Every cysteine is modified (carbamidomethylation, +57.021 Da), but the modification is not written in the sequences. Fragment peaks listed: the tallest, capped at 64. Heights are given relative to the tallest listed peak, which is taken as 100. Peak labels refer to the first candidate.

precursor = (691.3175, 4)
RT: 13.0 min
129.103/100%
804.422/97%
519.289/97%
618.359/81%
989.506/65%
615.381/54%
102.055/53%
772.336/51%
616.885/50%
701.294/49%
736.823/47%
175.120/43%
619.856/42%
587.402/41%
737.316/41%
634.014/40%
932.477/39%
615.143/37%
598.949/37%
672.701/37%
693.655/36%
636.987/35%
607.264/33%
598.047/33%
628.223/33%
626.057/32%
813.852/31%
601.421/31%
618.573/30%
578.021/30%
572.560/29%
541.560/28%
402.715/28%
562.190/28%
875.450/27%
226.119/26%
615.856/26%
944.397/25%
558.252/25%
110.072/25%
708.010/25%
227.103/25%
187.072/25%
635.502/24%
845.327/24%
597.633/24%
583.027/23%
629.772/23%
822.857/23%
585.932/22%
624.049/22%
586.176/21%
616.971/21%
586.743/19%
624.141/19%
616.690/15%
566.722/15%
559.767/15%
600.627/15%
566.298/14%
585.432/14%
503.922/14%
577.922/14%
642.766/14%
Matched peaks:
ion	m/z
y1	175.120
y4	519.289
y5	618.359
y7	804.422
y7^2+	402.715
y8	875.450
y9	932.477
y10	989.506
y11^2+	559.767
b8	845.327
b13^2+	701.294
b14^2+	736.823
b15^2+	772.336
b16^2+	822.857
b19^2+	944.397
b2-H2O	226.119
b2-NH3	227.103
b16-H2O^2+	813.852
imm(E)	102.055
Shortlist:
1) KDQGDGEDSRSPEAATEGGAGEVSKER: strong, 90%
Modified residues: none
Monoisotopic mass: 2761.2387 Da
Intensity explained: 39%
Bond coverage: 12 of 26
Protein match: Rho GTPase-activating protein 30 (ARHGAP30, Q7Z6I6)
Location: 812-838
Species: Homo sapiens
Residues the ladder does not order: K1-D8, S9-E13, G21-E22, S24-E26

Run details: The sample is from Homo sapiens. Sample details: material: peripheral blood mononuclear cells; treatment: inflammatory stimulation; extract: cytoplasmic protein fraction; method: Q Exactive, shotgun LC-MS/MS. The proteins had been digested by trypsin. For these spectra the fragmentation method was HCD.